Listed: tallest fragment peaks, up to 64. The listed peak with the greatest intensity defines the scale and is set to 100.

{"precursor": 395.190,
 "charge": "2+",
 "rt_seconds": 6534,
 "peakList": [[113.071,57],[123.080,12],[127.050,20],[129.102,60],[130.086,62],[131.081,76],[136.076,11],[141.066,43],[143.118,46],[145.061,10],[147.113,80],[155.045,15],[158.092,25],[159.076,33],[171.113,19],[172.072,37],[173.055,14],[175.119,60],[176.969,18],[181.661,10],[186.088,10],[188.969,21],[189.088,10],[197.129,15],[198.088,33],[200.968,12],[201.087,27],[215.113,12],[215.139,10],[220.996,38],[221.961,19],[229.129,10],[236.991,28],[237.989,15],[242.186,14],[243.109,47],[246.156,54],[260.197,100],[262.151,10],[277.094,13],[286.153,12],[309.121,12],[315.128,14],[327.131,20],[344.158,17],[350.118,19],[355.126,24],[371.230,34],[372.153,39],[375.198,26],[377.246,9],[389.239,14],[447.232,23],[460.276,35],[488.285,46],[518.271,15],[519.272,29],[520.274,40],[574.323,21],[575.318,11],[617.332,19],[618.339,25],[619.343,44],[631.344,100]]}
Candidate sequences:
1. DGELEAR - 98%
PTMs: none; Calculated mass: 788.3664 Da; Organism: Mycobacterium tuberculosis; Order not fixed by the main ion series: D1-G2
Ions assigned:
| m/z | ion |
|---|---|
| 145.061 | a2 |
| 155.045 | b2-H2O |
| 158.092 | y1-NH3 |
| 173.055 | b2 |
| 175.119 | y1 |
| 229.129 | y2-NH3 |
| 246.156 | y2 |
| 375.198 | y3 |
| 488.285 | y4 |
| 617.332 | y5 |
Probable co-eluting peptide: GTGNAELK (2+), giving y1 147.113, b2 159.076, y2 260.197, y3 389.239, y4 460.276, y5 574.323, y6 631.344

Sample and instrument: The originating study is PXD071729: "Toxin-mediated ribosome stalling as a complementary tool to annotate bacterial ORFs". Source organism: Mycobacterium tuberculosis H37Rv. The proteins had been digested by trypsin. Mass spectrometer used: Orbitrap Eclipse.